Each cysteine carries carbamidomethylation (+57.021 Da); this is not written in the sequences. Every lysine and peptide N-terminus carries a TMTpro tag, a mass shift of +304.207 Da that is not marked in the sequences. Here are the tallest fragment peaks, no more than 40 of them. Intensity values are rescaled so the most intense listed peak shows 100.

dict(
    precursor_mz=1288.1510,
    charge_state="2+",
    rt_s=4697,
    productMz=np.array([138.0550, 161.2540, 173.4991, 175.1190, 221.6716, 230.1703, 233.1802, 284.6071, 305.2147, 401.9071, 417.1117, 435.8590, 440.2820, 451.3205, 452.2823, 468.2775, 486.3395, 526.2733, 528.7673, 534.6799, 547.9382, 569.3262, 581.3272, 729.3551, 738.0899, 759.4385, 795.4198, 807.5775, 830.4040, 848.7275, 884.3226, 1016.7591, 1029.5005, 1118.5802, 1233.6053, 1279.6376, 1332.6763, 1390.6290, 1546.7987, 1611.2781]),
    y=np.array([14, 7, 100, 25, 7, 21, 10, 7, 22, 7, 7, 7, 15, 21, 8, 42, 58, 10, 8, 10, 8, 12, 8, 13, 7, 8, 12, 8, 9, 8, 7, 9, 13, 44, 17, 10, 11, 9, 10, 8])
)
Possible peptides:
- YTCTAQTIVDNSSASADLVVR - 99%
Mods: only the fixed ones; Formula: C102[13C]7H180N28[15N]2O39S; Calculated mass: 2574.2920 Da; Explained intensity: 49%; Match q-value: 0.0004; Species: Rattus norvegicus; Neutral mass: 2574.287 Da; Order not fixed by the main ion series: A5-Q6, T7-I8, N11-A14, S15-D17, L18-V20
Peak labels: y1 = 175.1190, y4 = 486.3395, y7 = 759.4385, y11 = 1118.5802, y12 = 1233.6053, y13 = 1332.6763, y15 = 1546.7987, b1 = 468.2775, b2 = 569.3262, b3 = 729.3551, b4 = 830.4040, b6 = 1029.5005, a1 = 440.2820, precursor-NH3^2 = 1279.6376, whole tag = 305.2147

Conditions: Origin (species): Rattus norvegicus. Proteolysis was carried out with trypsin. Tandem mass spectra were obtained on Orbitrap Fusion by means of HCD fragmentation.